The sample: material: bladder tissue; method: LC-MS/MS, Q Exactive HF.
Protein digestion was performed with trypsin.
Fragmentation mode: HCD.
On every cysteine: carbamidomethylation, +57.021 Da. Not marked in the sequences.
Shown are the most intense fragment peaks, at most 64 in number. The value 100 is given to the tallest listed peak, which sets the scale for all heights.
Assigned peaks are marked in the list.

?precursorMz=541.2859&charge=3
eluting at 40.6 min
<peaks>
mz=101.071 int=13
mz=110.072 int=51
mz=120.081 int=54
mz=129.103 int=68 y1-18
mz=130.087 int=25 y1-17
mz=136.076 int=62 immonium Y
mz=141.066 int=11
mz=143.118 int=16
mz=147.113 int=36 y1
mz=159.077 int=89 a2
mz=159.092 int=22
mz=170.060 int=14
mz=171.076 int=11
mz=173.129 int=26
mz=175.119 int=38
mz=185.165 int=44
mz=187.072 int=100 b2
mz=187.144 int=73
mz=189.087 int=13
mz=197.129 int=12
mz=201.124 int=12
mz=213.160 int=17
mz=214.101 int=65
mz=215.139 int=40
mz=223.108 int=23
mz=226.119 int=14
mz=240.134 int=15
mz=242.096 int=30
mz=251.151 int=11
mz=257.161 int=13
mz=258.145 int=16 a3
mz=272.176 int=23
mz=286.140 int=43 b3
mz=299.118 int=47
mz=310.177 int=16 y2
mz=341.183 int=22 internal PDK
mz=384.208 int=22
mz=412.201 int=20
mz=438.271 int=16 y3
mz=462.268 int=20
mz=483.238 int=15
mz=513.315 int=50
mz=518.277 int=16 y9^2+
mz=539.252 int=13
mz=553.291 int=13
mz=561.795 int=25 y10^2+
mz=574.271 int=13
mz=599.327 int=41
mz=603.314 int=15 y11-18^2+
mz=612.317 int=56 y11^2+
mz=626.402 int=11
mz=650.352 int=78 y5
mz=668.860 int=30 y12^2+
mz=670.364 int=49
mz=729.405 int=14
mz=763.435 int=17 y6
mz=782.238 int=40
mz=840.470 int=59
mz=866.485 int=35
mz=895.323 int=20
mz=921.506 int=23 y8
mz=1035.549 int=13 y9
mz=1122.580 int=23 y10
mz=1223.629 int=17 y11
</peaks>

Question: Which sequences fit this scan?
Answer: DAVITSNGTLPDKYK
Match probability: 0.99

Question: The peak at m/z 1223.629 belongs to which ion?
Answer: The ion at m/z 1223.629 is y11, corresponding to the last 11 residues (TSNGTLPDKYK), charge 1+.

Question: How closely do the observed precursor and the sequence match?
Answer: A theoretical m/z of 541.2859 puts the error at 0.0 ppm.

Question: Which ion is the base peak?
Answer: Assignment for m/z 187.072: b2, i.e. the first 2 residues (DA), charge 1+.